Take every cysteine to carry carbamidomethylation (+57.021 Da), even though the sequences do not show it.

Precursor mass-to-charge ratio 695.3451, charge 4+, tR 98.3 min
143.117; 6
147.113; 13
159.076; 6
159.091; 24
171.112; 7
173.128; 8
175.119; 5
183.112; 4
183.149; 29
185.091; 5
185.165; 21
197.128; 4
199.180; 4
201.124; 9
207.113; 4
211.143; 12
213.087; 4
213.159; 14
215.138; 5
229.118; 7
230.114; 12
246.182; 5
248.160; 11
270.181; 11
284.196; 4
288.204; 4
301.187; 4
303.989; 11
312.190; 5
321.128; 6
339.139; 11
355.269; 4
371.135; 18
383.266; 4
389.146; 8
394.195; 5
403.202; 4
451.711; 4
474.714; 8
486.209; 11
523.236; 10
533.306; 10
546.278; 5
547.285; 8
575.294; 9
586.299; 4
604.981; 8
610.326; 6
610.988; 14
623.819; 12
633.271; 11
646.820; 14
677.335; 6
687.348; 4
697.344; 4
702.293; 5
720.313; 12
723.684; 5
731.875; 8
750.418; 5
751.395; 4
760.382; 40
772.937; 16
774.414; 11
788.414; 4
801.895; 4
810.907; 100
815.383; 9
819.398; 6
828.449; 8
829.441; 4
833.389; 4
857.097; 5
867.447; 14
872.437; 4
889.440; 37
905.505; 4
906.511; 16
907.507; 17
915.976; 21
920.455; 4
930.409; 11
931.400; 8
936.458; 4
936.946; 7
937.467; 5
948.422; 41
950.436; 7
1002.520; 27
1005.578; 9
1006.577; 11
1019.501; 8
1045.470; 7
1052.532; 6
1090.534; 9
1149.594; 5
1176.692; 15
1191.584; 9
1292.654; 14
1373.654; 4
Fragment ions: [(147.113, "y1 +K"), (248.160, "y2 +T"), (533.306, "y4 +RE"), (1019.501, "y8"), (1090.534, "y9 +A"), (1191.584, "y10 +T"), (646.820, "y11^2+ +T"), (731.875, "y13^2+ +AV"), (760.382, "y14^2+ +G"), (810.907, "y15^2+ +T"), (867.447, "y16^2+ +I"), (915.976, "y17^2+ +P"), (610.988, "y17^3+"), (339.139, "b3 +SNH"), (486.209, "b4 +F"), (633.271, "b5 +F"), (720.313, "b6 +S"), (833.389, "b7 +L"), (948.422, "b8 +D"), (474.714, "b8^2+"), (1045.470, "b9 +P"), (523.236, "b9^2+"), (872.437, "y7-18"), (687.348, "y12-18^2+"), (801.895, "y15-18^2+"), (321.128, "b3-18"), (702.293, "b6-18"), (815.383, "b7-18"), (930.409, "b8-18"), (931.400, "b8-17"), (936.458, "b18-17^2+"), (143.117, "int. AV-28"), (159.076, "int. TG"), (171.112, "int. AV"), (173.128, "int. SL-28"), (183.112, "int. SL-18"), (183.149, "int. PI-28"), (185.091, "int. DP-28"), (197.128, "int. IT-18"), (201.124, "int. SL"), (211.143, "int. PI"), (213.087, "int. DP"), (215.138, "int. IT"), (229.118, "int. LD"), (230.114, "int. TGA"), (312.190, "int. PIT")]
Putative IDs:
1. SNHFFSLDPITGAVTTAEELDRETK (confidence 0.99)
PTMs: none
Molecular formula: C121H188N32O43
Monoisotopic mass: 2777.3508 Da
From protein: Cadherin EGF LAG seven-pass G-type receptor 2 (CELSR2, G3MXZ5)
Location: 225-249
Neutral mass: 2777.351 Da
Stretches of unproven order: S1-H3, A13-V14, E18-D21, R22-E23
Likely interfering peptide: DSWLDNIDWVK (2+, m/z 695.84): y2 246.182, b3 389.146, y4 547.285, y6 774.414, y7 889.440, y8 1002.520

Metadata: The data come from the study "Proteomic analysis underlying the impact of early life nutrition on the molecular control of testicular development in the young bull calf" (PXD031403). The sample was sourced from Bos taurus. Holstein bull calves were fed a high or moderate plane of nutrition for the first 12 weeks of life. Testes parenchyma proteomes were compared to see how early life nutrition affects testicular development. Sample conditions: material: testes parenchyma. Digestion was done with trypsin. The measurements used Q Exactive as the mass spectrometer and HCD for fragmentation.